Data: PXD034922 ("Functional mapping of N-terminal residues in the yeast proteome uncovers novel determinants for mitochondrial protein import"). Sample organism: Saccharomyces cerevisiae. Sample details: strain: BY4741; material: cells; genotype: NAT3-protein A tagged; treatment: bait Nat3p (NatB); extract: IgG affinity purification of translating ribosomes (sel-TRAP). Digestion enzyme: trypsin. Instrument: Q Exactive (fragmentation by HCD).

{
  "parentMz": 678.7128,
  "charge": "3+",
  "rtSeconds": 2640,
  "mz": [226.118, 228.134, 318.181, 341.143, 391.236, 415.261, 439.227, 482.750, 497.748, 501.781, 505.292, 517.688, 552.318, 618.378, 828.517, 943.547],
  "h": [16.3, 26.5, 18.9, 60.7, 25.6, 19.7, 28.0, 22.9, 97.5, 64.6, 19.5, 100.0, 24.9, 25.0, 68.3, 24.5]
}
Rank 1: TTHVIVQSPQDPIIATVSK
How sure: 90%
Mods: none; Formula: C90H152N24O29; Calculated mass: 2033.1157 Da; Matched intensity: 39%; Bond coverage: 6 of 18; Measured neutral mass: 2033.117 Da
Peak labels:
- internal PQD, 341.143
- b4, 439.227
- y5, 505.292
- b5, 552.318
- y6, 618.378
- y8, 828.517
- y9, 943.547